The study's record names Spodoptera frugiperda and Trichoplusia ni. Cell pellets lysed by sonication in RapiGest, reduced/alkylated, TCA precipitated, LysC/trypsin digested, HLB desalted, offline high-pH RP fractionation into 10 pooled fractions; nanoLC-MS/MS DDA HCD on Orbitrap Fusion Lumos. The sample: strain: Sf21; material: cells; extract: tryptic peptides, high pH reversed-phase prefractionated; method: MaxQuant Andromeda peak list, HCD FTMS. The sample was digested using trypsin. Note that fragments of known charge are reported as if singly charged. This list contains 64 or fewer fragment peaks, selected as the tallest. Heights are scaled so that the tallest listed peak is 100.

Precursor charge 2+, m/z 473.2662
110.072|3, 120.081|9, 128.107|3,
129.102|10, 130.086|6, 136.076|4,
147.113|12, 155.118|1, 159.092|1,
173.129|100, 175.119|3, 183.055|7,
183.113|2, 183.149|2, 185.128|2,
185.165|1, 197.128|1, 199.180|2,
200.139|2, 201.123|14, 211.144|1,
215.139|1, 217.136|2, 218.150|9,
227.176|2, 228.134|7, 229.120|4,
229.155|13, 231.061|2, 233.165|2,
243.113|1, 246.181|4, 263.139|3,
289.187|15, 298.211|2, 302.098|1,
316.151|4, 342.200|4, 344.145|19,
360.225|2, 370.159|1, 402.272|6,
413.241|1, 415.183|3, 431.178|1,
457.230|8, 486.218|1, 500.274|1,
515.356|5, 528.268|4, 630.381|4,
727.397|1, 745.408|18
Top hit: SLDDLLAAK
Conf.: almost certain
Close rivals: none
Molecular formula: C41H72N10O15; Precursor error: -0.0 ppm; Bond coverage: 7 of 8; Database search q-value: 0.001
Marked peaks: 129.102: y_1-H2O, 130.086: y_1-NH3, 147.113: y_1, 173.129: a_2, 183.113: b_2-H2O, 185.128: internal LA, 199.180: internal LL-CO, 200.139: y_2-H2O, 201.123: b_2, 218.150: y_2, 227.176: internal LL, 229.120: internal LD, 231.061: internal DD, 289.187: y_3, 298.211: internal LLA, 316.151: b_3, 342.200: internal DLL, 344.145: internal LDD, 402.272: y_4, 413.241: internal DLLA, 431.178: b_4, 457.230: internal LDDL, 515.356: y_5, 630.381: y_6, 727.397: y_7-H2O, 745.408: y_7